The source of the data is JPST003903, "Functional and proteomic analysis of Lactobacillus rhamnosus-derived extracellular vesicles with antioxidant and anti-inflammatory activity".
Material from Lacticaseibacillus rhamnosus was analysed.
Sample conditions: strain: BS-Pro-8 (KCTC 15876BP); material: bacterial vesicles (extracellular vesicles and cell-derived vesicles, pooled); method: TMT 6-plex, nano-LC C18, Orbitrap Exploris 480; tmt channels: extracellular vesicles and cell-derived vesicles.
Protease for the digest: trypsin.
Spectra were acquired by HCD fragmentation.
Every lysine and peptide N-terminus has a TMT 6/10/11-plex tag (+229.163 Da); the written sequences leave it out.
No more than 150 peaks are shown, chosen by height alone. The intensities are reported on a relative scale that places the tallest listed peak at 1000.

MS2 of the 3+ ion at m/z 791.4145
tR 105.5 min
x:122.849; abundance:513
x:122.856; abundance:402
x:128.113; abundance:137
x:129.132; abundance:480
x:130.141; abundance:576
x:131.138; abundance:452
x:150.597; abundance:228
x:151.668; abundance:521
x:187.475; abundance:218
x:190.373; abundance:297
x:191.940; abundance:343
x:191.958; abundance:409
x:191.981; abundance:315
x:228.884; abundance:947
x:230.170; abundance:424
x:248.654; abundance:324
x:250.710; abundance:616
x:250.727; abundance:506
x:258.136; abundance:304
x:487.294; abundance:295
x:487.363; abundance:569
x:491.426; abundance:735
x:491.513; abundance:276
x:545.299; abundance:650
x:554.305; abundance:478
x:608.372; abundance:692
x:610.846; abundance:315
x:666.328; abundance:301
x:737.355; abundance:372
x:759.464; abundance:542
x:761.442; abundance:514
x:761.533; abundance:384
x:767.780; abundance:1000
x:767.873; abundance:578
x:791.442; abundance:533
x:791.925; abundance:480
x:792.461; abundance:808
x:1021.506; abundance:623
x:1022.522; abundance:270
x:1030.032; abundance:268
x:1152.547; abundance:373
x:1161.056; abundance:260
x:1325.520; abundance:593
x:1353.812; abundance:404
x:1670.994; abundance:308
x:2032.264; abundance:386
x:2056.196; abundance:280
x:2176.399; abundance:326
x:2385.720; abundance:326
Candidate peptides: {"QLHPVDTSLMGQVAGEAAYR": "high"}
Modifications: only the fixed ones
Elemental formula: C100[13C]4H167N28[15N]O32S
Precursor error: +2.5 ppm
Intensity explained: 25%
Bond coverage: 5 of 19
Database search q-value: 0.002
Residues the ladder does not order: Q1-H3, P4-S8, G11-V13, A14-R20
Ions assigned:
mz,ion
737.355,y7
1021.506,y10 +GQV
1152.547,y11 +M
608.372,b3 +QLH
554.305,b8²⁺
610.846,b9²⁺ +L
545.299,b8-H2O²⁺
230.170,cleaved tag
129.132,reporter
130.141,reporter
131.138,reporter